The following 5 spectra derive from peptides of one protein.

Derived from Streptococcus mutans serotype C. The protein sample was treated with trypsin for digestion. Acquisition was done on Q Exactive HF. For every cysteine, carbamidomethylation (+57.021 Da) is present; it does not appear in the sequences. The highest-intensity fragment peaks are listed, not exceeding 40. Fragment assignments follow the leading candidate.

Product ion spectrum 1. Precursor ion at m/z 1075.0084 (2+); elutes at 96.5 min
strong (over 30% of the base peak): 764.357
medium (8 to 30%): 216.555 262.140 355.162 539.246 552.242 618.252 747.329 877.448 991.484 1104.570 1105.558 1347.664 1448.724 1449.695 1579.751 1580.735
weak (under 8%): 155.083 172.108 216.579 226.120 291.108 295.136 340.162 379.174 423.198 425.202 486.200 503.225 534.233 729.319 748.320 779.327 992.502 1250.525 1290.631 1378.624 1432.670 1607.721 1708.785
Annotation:
y2	262.140
y3	425.202
y4	539.246
y6	764.357
y7	877.448
y8	991.484
y9	1104.570
y10	1290.631
y11	1347.664
y12	1448.724
y13	1579.751
y14	1708.785
y6-17	747.329
b4-18	295.136
b6-18	423.198
b7-18	552.242
GP internal	155.083
PQ internal	226.120
PQN internal	340.162
PGAE internal	355.162
PGAEM internal	486.200
PQNY internal	503.225
PQNYD internal	618.252
Suggested sequence: GTGPGAEMTGWLNLPQNYDK (99%)

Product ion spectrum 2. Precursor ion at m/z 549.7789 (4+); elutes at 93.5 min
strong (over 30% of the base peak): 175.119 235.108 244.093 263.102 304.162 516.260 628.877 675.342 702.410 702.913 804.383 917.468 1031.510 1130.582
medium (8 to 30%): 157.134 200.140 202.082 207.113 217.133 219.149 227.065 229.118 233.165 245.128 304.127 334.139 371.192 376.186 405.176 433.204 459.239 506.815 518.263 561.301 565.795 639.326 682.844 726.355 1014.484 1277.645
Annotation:
y1	175.119
y2	304.162
y3	433.204
y4	561.301
y5	675.342
y6	804.383
y7	917.468
y7^2	459.239
y8	1031.510
y8^2	516.260
y9	1130.582
y9^2	565.795
y10	1277.645
y10^2	639.326
y11^2	682.844
y12^2	726.355
b4	371.192
b5	518.263
y8-17	1014.484
NS internal	202.082
SF-28 internal	207.113
ID internal	229.118
SF internal	235.108
EN internal	244.093
DF internal	263.102
IDF internal	376.186
Suggested sequence: AAIDFLNSSFVNLENKEER (99%)

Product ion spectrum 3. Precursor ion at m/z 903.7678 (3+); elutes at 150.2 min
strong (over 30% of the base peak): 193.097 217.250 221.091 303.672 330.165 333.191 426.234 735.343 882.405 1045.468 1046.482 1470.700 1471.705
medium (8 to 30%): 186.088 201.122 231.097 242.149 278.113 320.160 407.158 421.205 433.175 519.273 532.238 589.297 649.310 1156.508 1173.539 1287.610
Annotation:
y2	333.191
y3	519.273
y5	735.343
y6	882.405
y7	1045.468
y8	1173.539
y11	1470.700
b2	221.091
b3	320.160
b4	421.205
b6	649.310
y8-17	1156.508
b5-18	532.238
a2	193.097
AN internal	186.088
VT internal	201.122
TE internal	231.097
LQ internal	242.149
NY internal	278.113
VTE internal	330.165
PSLQ internal	426.234
PSLQY internal	589.297
y11 13C	1471.705
Suggested sequence: GYVTEVLANYEPSLQYFSEWWK (99%)

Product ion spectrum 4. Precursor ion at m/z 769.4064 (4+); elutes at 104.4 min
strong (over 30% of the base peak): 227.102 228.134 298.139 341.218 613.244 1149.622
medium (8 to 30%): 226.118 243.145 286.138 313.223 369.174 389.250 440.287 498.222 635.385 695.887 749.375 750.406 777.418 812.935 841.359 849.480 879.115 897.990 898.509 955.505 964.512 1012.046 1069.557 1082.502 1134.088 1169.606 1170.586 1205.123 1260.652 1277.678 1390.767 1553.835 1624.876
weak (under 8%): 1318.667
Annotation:
y3	389.250
y5	635.385
y6	750.406
y7	849.480
y8	964.512
y10	1149.622
y11	1277.678
y12	1390.767
y12^2	695.887
y13	1553.835
y13^2	777.418
y14	1624.876
y14^2	812.935
y16^2	897.990
y17^2	955.505
y18^2	1012.046
y19^2	1069.557
y20^2	1134.088
y21^2	1169.606
y22^2	1205.123
y24^3	879.115
b2	228.134
b3	341.218
b4	440.287
y11-17	1260.652
a3	313.223
PE internal	227.102
NK internal	243.145
LDG internal	286.138
PEA internal	298.139
PEAA internal	369.174
PEAAE internal	498.222
PEAAED internal	613.244
Suggested sequence: NILVPEAAEDLDGLAYLQGKDVDFVNKK (99%)

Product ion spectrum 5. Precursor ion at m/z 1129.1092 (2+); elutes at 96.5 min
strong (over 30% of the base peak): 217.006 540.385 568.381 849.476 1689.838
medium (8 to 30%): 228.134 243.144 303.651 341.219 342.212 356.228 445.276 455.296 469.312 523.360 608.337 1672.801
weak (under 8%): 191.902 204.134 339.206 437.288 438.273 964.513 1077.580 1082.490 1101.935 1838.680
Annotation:
y2	204.134
y4	445.276
y5	608.337
y8	849.476
y9	964.513
y10	1077.580
y16	1689.838
b2	243.144
b3	356.228
b4	469.312
b5	568.381
y16-17	1672.801
b3-17	339.206
a5	540.385
NI internal	228.134
NIL internal	341.219
Suggested sequence: KNILVPEAAEDLDGLAYLQGK (99%)

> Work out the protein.
Glucose-6-phosphate isomerase (pgi, Q9X670).

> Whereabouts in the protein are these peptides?
GTGPGAEMTGWLNLPQNYDK (38-57), AAIDFLNSSFVNLENKEER (91-109), GYVTEVLANYEPSLQYFSEWWK (265-286), KNILVPEAAEDLDGLAYLQGK (337-357), NILVPEAAEDLDGLAYLQGKDVDFVNKK (338-365).

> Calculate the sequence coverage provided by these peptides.
90 of the 449 residues, or 20%.